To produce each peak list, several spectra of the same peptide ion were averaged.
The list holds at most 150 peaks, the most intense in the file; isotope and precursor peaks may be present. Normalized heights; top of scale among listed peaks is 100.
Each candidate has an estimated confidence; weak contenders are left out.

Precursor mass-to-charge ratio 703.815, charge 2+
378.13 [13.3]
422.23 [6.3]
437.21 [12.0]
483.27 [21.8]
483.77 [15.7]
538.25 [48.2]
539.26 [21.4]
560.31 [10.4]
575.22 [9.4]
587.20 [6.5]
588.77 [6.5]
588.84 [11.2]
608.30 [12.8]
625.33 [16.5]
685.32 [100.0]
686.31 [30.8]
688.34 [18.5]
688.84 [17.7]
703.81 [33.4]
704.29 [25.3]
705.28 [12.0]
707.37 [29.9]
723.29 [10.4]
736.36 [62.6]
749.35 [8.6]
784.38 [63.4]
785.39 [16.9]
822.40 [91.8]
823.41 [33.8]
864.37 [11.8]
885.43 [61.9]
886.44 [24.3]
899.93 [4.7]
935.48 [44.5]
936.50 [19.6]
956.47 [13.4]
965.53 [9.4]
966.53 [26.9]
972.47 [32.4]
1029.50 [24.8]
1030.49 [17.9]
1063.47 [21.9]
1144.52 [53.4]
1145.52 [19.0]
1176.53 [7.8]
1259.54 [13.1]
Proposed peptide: FDDGSTVFTFDR 99%
Elemental formula: C63H87N15O22; Monoisotopic mass: 1405.6150 Da; Backbone bonds with an ion: 9 of 11
Ions assigned: b3 at 378.13 | y3 at 437.21 | y4 at 538.25 | y4 M+1 at 539.26 | y5 at 685.32 | precursor^2 at 703.81 | y6 at 784.38 | y6 M+1 at 785.39 | y7 at 885.43 | y7 M+1 at 886.44 | y8 at 972.47 | y9 at 1029.50 | y9 M+1 at 1030.49 | y10 at 1144.52 | y10 M+1 at 1145.52 | y11 at 1259.54

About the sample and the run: Source organism: Zea mays. Fragmentation = CID.